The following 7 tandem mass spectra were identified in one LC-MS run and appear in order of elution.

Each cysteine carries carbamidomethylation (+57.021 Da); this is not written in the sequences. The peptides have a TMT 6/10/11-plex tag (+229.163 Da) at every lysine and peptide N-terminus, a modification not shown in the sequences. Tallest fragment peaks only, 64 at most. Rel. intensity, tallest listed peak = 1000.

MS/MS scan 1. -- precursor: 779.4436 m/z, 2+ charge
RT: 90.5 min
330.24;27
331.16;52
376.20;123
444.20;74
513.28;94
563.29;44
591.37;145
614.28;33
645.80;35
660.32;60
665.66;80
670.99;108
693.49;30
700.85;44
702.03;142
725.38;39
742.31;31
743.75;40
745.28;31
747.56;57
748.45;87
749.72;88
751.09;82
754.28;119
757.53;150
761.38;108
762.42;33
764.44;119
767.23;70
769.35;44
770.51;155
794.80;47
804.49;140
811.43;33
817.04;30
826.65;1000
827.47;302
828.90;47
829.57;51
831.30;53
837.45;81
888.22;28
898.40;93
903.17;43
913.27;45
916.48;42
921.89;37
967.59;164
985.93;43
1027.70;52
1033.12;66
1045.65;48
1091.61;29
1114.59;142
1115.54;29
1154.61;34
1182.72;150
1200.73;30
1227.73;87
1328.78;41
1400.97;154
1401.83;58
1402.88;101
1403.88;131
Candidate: TLFYGSFHK - 0.99
PTMs: only the fixed ones; Matched intensity: 32%; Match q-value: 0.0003; Source protein: Collagen alpha-1(XII) chain (COL12A1, Q99715)
Peak labels: y6 = 967.59, parent-H2O++ = 770.51, b8 = 1182.72, b3 = 591.37, y7 = 1114.59, y5 = 804.49, y1 = 376.20, b4 = 754.28, y2 = 513.28, b6 = 898.40, y8 = 1227.73, b2 = 444.20, y3 = 660.32, y4 = 747.56, b1 = 331.16, b7 = 1045.65, a3 = 563.29, a8 = 1154.61, b5 = 811.43, y7 isotope = 1115.54

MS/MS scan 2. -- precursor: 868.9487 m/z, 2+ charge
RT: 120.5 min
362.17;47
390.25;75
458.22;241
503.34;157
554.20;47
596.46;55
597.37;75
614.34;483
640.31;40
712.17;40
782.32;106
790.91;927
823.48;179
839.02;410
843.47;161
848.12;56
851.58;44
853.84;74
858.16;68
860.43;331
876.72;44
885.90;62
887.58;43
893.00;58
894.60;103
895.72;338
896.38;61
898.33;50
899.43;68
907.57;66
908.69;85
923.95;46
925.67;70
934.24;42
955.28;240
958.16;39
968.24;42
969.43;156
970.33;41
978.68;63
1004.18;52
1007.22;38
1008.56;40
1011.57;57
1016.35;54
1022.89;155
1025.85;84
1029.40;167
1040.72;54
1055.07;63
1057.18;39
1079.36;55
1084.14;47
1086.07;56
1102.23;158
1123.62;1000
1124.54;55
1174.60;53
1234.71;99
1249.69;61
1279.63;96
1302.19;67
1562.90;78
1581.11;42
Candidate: CLPFFNDRPWR - 0.99
PTMs: only the fixed ones; Matched intensity: 40%; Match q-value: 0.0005; Source protein: Laminin subunit gamma-1 (LAMC1, P11047)
Peak labels: b7 = 1123.62, y4 = 614.34, parent-H2O++ = 860.43, y3 = 458.22, y6 = 843.47, b2 = 503.34, b10++ = 782.32, b5 = 894.60, y9 = 1234.71, b8 = 1279.63, b10 = 1562.90, y4-NH3 = 597.37, b1 = 390.25, b7 isotope = 1124.54, y4-H2O = 596.46, a1 = 362.17, b6 = 1008.56

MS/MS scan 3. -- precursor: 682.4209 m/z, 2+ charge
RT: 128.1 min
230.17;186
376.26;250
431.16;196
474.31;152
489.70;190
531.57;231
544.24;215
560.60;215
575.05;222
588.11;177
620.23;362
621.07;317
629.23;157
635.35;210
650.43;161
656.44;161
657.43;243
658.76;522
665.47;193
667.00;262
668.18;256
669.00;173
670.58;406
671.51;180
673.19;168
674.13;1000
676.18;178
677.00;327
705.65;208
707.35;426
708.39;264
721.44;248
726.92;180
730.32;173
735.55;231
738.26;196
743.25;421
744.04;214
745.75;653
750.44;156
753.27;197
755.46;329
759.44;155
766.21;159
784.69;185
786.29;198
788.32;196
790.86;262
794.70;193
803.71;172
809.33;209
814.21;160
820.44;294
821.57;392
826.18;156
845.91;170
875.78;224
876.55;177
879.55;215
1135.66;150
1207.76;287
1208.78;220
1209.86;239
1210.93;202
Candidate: NSLISMLK - 0.99
PTMs: only the fixed ones; Matched intensity: 13%; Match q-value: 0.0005; Source protein: P2Y purinoceptor 12 (P2RY12, Q9H244)
Peak labels: y4 = 707.35, y3 = 620.23, y5 = 820.44, y1 = 376.26, b4 = 657.43, b3 = 544.24, b2 = 431.16

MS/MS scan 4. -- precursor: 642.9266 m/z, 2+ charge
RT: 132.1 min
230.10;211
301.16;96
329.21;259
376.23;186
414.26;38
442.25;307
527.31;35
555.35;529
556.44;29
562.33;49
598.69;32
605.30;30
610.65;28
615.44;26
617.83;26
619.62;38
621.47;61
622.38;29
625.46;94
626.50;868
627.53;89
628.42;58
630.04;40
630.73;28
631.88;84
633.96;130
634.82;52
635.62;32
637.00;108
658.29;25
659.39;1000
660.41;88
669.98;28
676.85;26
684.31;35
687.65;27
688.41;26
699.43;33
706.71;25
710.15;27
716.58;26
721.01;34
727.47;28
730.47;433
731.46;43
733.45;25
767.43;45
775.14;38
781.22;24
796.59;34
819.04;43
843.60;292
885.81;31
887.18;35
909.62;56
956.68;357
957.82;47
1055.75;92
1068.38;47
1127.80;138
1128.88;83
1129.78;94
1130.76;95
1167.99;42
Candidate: VILAPWK - 0.99
PTMs: only the fixed ones; Matched intensity: 69%; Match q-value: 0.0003; Source protein: Platelet endothelial cell adhesion molecule (PECAM1, P16284)
Peak labels: y3 = 659.39, b4 = 626.50, b3 = 555.35, y4 = 730.47, y6 = 956.68, b2 = 442.25, y5 = 843.60, b1 = 329.21, y1 = 376.23, parent-H2O++ = 633.96, a1 = 301.16, b4 isotope = 627.53, y3 isotope = 660.41, b6 = 909.62, y2 = 562.33, y6 isotope = 957.82, y4 isotope = 731.46, a2 = 414.26, a3 = 527.31, b3 isotope = 556.44

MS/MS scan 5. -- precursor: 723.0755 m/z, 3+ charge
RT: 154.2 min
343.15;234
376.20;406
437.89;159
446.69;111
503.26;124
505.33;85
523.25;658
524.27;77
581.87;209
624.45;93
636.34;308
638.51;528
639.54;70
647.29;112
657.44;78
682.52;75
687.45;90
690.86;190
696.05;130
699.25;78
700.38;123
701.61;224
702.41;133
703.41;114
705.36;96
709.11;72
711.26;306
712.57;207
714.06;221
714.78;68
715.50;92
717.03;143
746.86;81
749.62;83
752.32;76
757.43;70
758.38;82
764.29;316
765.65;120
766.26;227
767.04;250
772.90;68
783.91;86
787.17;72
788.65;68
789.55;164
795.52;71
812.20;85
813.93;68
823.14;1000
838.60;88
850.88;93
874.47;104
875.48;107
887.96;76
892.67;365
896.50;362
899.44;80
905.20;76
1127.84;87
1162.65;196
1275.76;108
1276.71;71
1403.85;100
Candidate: LPLFSSCQIQQLM(+15.99)K - 0.99
PTMs: oxidation on M13; Matched intensity: 58%; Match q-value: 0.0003; Source protein: DDB1- and CUL4-associated factor 1 (DCAF1, Q9Y4B6)
Peak labels: b12++ = 823.14, y2 = 523.25, b9++ = 638.51, y1 = 376.20, b13++ = 896.50, y4 = 764.29, y3 = 636.34, b1 = 343.15, b11++ = 766.26, b8++ = 581.87, b8 = 1162.65, y9++ = 690.86, b6++ or y5-H2O++ = 437.89, parent-H2O+++ = 717.03, y6++ = 503.26, b4 = 700.38, y8++ = 647.29, y5++ = 446.69, b9 = 1275.76, y5-NH3 = 875.48, b6 = 874.47, y2-H2O = 505.33, y2 isotope = 524.27, b9 isotope = 1276.71, b11-H2O++ = 757.43, b12-H2O++ = 813.93

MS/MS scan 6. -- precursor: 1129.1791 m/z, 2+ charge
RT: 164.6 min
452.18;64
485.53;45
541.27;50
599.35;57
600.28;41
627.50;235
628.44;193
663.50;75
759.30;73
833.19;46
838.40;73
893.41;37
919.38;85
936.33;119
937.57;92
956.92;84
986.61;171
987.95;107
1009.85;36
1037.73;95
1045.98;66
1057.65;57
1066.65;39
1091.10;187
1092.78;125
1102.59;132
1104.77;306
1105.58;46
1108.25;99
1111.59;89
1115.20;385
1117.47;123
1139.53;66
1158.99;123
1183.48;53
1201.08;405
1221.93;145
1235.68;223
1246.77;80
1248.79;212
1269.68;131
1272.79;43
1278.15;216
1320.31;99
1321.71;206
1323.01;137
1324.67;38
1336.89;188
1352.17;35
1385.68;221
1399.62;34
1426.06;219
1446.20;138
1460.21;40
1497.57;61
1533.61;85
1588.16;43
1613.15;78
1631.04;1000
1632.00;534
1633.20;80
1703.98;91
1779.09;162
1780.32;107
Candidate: IHFPLVTYAPIISAEK - 0.90
PTMs: only the fixed ones; Matched intensity: 35%; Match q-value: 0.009; Source protein: Tubulin alpha-8 chain (TUBA8, Q9NY65)
Peak labels: y13 = 1631.04, y13 isotope = 1632.00, b8 = 1201.08, b3 = 627.50, y10 = 1321.71, y7 = 986.61, b7 = 1037.73, y13-H2O = 1613.15, y4 = 663.50, a2 = 452.18, a3 = 599.35, y8 = 1057.65, a7 = 1009.85

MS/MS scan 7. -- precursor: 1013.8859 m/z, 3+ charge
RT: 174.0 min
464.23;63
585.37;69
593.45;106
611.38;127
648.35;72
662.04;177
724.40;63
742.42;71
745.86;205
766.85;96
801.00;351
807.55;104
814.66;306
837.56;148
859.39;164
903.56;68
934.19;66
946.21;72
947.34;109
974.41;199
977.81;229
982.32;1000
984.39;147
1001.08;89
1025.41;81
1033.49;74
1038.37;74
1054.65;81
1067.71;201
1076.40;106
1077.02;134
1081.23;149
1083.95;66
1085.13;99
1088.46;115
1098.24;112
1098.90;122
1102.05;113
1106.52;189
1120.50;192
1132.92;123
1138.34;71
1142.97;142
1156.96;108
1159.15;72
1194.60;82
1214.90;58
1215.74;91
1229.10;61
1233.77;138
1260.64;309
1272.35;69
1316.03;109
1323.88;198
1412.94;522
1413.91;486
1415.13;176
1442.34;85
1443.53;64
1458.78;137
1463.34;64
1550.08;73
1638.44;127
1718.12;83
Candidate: YAFLLHGYQPAHPTFPVEVLINAGR - 0.99
PTMs: only the fixed ones; Matched intensity: 31%; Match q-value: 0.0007; Source protein: Laminin subunit alpha-5 (LAMA5, O15230)
Peak labels: y13 = 1412.94, y13 isotope = 1413.91, b12++ = 814.66, b11++ = 745.86, y10 = 1067.71, b9++ = 662.04, b5 = 837.56, b3 = 611.38, y20++ = 1102.05, b3-H2O = 593.45, b17++ = 1085.13, y16 = 1718.12, b8 = 1194.60, y19++ = 1033.49, y14 = 1550.08, y7 = 742.42, b2 = 464.23

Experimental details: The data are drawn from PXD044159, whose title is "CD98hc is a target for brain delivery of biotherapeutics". This one is from Homo sapiens. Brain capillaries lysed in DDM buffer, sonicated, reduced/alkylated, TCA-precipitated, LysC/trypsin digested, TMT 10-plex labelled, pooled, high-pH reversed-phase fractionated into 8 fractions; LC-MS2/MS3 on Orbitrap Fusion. Proteins were digested with trypsin. Acquisition details: instrument Orbitrap Fusion, fragmentation CID. Fragment m/z values are accurate only to about 0.5.